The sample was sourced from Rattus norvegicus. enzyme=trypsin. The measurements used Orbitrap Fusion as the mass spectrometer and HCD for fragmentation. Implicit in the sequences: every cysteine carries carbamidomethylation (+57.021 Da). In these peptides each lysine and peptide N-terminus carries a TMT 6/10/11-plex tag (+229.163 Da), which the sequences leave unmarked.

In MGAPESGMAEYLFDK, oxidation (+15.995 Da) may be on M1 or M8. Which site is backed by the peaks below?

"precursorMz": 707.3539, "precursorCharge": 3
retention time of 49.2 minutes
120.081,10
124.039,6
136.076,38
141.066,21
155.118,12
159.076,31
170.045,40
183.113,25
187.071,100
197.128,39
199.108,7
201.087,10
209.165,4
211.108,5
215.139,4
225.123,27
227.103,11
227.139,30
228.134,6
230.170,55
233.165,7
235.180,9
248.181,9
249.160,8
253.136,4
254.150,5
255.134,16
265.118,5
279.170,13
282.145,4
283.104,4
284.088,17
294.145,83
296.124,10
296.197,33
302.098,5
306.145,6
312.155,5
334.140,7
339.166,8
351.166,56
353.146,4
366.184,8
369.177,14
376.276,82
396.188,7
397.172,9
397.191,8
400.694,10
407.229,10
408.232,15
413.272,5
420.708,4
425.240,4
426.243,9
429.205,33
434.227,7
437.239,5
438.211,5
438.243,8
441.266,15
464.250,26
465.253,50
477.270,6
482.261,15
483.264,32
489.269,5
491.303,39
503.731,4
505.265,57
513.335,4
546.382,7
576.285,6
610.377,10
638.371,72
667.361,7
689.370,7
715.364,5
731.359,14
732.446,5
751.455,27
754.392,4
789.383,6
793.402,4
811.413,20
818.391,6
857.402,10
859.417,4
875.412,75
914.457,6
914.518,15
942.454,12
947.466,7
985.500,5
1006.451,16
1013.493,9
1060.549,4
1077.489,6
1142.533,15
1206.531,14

With the modification at M1, the peptide reads M[+15.9949]GAPESGMAEYLFDK. Checked against b3 at 505.265, b5 at 731.359 and b7 at 875.412: M1 fits, no fit for M8.

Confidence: almost certain, 99%
Peak identities: 376.28 = y1 | 491.30 = y2 | 638.37 = y3 | 751.46 = y4 | 914.52 = y5 | 434.23 = b2 | 505.27 = b3 | 731.36 = b5 | 818.39 = b6 | 875.41 = b7 | 1006.45 = b8 | 1077.49 = b9 | 1206.53 = b10 | 441.27 = b3-CH4SO | 667.36 = b5-CH4SO | 754.39 = b6-CH4SO | 811.41 = b7-CH4SO | 857.40 = b7-H2O | 942.45 = b8-CH4SO | 1013.49 = b9-CH4SO | 1142.53 = b10-CH4SO | 477.27 = a3 | 120.08 = imm F | 136.08 = imm Y | 230.17 = tag ion